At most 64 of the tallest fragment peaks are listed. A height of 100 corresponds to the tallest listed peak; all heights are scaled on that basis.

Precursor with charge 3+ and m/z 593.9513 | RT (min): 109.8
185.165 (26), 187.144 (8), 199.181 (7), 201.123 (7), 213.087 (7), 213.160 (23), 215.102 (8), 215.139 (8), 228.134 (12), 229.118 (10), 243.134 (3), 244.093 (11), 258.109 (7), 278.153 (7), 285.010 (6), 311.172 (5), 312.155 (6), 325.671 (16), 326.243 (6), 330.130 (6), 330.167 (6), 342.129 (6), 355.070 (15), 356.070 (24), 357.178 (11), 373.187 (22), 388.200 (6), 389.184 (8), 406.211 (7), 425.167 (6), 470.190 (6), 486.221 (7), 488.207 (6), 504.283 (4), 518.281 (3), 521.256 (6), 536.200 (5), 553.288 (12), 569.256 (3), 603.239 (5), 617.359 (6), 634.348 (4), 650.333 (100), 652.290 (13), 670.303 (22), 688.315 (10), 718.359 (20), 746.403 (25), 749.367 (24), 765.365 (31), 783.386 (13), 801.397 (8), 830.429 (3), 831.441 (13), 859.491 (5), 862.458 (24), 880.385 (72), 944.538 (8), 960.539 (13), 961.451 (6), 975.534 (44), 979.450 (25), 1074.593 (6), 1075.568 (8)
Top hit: VQEETTLVDDPFQMK 99%
Precursor error: -4.3 ppm
From protein: Splicing factor C9orf78 (C9orf78, Q9NZ63)
Measured neutral mass: 1778.832 Da
Stretches of unproven order: V1-Q2, M14-K15
Ions assigned: int LV-CO at 185.165; int TL-CO at 187.144; int DP at 213.087; int LV at 213.160; int VD at 215.102; int TL at 215.139; b2 at 228.134; int QE at 258.109; y2 at 278.153; y5^2 at 325.671; int VDD at 330.130; b3 at 357.178; int PFQ at 373.187; y3-H2O at 388.200; y3-NH3 at 389.184; y3 at 406.211; b4 at 486.221; y4 at 553.288; b5-H2O at 569.256; y5 at 650.333; b6-H2O at 670.303; b6 at 688.315; y6 at 765.365; b7-H2O at 783.386; b7 at 801.397; y7 at 880.385; y8-H2O at 961.451; y8 at 979.450

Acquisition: Sample origin: Homo sapiens. Conditions of this sample: run type: fraction series; material: cell lysate tryptic digest; method: 2D SCX-RP UHPLC-MS/MS, long gradients; fraction: SCX 10 mM salt step. The proteins were cleaved with trypsin. Fragmentation technique: HCD.